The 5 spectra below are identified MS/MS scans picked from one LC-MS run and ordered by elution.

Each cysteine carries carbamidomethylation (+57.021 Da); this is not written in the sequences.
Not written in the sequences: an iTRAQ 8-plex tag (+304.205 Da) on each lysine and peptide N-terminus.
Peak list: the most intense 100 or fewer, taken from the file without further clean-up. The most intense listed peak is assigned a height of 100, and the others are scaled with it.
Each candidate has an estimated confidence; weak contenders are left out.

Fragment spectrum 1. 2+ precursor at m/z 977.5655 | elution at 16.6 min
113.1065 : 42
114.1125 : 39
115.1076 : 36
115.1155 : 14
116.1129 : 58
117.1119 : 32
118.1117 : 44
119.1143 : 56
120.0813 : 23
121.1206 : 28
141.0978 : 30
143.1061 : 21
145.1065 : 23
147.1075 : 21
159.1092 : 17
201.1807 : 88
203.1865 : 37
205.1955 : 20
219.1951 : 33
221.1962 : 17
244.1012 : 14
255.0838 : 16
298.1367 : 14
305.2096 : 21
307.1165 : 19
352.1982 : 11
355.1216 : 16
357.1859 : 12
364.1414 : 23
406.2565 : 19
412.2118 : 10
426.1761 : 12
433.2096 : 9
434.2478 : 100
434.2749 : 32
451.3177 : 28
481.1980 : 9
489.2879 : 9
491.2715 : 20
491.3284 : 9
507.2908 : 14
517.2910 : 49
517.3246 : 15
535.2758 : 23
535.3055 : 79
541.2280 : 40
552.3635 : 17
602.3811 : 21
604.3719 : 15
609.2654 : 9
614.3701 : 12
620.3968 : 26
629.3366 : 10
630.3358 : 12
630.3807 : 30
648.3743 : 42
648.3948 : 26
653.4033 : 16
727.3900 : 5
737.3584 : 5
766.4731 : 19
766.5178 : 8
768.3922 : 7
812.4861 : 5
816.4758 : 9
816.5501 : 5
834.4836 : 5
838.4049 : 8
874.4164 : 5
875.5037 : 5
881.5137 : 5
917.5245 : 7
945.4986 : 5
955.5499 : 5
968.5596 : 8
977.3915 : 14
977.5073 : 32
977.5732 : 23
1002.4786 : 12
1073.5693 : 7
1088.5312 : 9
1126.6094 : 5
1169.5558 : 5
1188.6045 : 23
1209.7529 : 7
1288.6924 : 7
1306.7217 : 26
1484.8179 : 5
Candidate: ETLPAEQDLTTK
Confidence: 0.99
Runners-up: none close
Mods: only the fixed ones | Source protein: Proteasome subunit alpha type-1 (Psma1, P18420) | Residues: 197-208
Fragment annotation: 113.1065 reporter; 114.1125 reporter; 115.1076 reporter; 115.1155 reporter; 116.1129 reporter; 117.1119 reporter; 118.1117 reporter; 119.1143 reporter; 121.1206 reporter; 298.1367 internal-PAE; 305.2096 whole tag; 406.2565 a1; 434.2478 b1; 451.3177 y1; 517.2910 b2-H2O; 535.3055 b2; 541.2280 internal-PAEQD; 552.3635 y2; 620.3968 a3; 630.3807 b3-H2O; 648.3948 b3; 653.4033 y3; 816.4758 b5; 881.5137 y5; 968.5596 prec-H2O^2+; 1073.5693 b7; 1188.6045 b8; 1288.6924 y9-H2O; 1306.7217 y9

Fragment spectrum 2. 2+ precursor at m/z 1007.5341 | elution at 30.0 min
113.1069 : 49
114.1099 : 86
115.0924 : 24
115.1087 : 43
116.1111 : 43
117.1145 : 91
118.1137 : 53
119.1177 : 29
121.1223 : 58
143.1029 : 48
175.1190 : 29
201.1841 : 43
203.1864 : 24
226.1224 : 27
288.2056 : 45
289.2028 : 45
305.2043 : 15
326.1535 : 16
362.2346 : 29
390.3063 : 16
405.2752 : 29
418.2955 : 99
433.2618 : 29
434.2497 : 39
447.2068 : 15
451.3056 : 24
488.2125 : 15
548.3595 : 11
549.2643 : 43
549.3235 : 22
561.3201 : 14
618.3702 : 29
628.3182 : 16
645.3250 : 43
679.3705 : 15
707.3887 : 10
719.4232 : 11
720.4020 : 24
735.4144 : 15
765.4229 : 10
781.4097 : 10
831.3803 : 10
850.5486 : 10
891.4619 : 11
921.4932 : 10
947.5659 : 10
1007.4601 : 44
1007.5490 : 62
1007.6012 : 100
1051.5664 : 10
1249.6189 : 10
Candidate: GAQGFGFTIADSPTGQR
Confidence: 0.90
Runners-up: none close
Mods: only the fixed ones | Source protein: Membrane associated guanylate kinase, WW and PDZ domain containing 2 (Magi2, A0A8I6AQ06) | Residues: 611-627
Fragment annotation: 113.1069 reporter; 114.1099 reporter; 115.1087 reporter; 116.1111 reporter; 117.1145 reporter; 118.1137 reporter; 119.1177 reporter; 121.1223 reporter; 175.1190 y1; 362.2346 b1; 405.2752 a2; 561.3201 b3; 645.3250 y6; 765.4229 b5; 831.3803 y8; 1249.6189 y12

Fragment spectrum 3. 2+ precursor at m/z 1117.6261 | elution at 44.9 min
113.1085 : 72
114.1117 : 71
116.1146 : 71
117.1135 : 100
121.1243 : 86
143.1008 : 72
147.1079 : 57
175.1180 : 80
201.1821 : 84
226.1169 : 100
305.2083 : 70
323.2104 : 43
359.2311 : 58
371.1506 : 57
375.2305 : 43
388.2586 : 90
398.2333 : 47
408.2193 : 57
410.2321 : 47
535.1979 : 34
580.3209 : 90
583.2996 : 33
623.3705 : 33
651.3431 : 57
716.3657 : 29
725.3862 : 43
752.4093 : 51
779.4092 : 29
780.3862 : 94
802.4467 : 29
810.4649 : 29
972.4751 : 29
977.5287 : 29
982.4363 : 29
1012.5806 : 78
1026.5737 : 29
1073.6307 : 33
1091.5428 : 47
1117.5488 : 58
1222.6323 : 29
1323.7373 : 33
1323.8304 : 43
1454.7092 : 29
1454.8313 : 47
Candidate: TSSAEMPTIPLGSAVEAIR
Confidence: 0.90
Runners-up: none close
Mods: only the fixed ones | Source protein: MICOS complex subunit Mic60 (Immt, Q3KR86) | Residues: 534-552
Fragment annotation: 113.1085 reporter; 114.1117 reporter; 116.1146 reporter; 117.1135 reporter; 175.1180 y1; 580.3209 b3; 802.4467 y8; 1012.5806 y10; 1091.5428 b8-H2O; 1222.6323 b9; 1323.7373 y13; 1454.8313 y14

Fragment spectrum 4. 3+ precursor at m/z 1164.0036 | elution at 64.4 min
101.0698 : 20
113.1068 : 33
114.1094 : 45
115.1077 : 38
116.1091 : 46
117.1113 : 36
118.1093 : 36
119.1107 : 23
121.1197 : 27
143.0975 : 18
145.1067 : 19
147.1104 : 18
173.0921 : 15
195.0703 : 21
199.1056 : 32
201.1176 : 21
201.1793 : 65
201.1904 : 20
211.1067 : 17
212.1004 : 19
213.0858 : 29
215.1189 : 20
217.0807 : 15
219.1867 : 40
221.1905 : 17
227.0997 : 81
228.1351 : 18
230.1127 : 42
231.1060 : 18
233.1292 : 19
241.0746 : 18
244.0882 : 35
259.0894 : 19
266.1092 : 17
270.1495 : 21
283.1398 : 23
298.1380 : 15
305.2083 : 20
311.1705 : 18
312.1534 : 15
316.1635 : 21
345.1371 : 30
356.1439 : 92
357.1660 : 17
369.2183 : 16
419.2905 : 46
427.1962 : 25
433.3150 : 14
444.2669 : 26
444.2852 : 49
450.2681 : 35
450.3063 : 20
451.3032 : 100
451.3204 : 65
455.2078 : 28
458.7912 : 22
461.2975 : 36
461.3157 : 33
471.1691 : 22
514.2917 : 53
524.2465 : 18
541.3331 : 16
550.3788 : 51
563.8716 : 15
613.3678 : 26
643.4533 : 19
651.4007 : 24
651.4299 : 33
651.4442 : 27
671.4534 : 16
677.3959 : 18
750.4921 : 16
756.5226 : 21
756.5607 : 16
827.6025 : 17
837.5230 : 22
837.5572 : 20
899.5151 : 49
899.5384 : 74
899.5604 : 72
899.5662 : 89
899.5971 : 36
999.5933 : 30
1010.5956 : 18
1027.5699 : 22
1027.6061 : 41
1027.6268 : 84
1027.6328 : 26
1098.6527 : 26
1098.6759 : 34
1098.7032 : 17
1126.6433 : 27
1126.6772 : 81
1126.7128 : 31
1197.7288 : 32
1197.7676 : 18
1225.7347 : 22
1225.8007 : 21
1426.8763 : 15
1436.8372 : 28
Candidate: RPLIDQVVQTALSETQDPEEVSVTVK
Confidence: 0.90
Runners-up: none close
Mods: only the fixed ones | Source protein: Clathrin heavy chain 1 (Cltc, P11442) | Residues: 968-993
Fragment annotation: 101.0698 Imm-Q; 113.1068 reporter; 114.1094 reporter; 115.1077 reporter; 116.1091 reporter; 117.1113 reporter; 118.1093 reporter; 119.1107 reporter; 121.1197 reporter; 305.2083 whole tag; 345.1371 internal-TQD; 356.1439 internal-PEE; 433.3150 a1; 451.3204 y1; 455.2078 internal-PEEV; 461.3157 b1; 471.1691 internal-DPEE; 541.3331 b2-NH3; 550.3788 y2; 613.3678 b8^2+; 643.4533 a3; 651.4299 y3; 671.4534 b3; 677.3959 b9^2+; 750.4921 y4; 837.5230 y5; 899.5604 b5; 1010.5956 b6-NH3; 1027.6268 b6; 1126.6772 b7; 1225.7347 b8; 1436.8372 b10-H2O

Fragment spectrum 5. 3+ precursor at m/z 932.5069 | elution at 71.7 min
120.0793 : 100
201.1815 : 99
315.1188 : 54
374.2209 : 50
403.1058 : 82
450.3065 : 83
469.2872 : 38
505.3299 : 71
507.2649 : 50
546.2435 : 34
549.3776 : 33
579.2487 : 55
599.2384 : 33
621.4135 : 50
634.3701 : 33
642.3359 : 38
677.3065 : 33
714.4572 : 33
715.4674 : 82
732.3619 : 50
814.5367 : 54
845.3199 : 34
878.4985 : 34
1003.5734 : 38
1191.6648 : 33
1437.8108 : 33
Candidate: SLPIVFDDFVDMEFGTGAVK
Confidence: 0.90
Runners-up: none close
Mods: only the fixed ones
Fragment annotation: 505.3299 b2; 715.4674 b4; 814.5367 b5; 1191.6648 b8; 1437.8108 b10

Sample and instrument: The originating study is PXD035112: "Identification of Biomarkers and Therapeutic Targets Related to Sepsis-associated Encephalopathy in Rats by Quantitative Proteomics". Sample: Rattus norvegicus. The study looks for brain proteins altered in sepsis-associated encephalopathy in a rat model. Rats got cecal ligation and puncture (CLP) or sham surgery, whole brains were taken 24 h later, and pooled brain lysates from both groups were compared by isobaric-labelled quantitative proteomics. Recorded for this sample: strain: Sprague-Dawley; material: whole brain tissue; time: 24 h after surgery; mixed groups: cecal ligation and puncture sepsis and sham surgery. The proteins were cleaved with trypsin. The instrument in this experiment was TripleTOF 5600.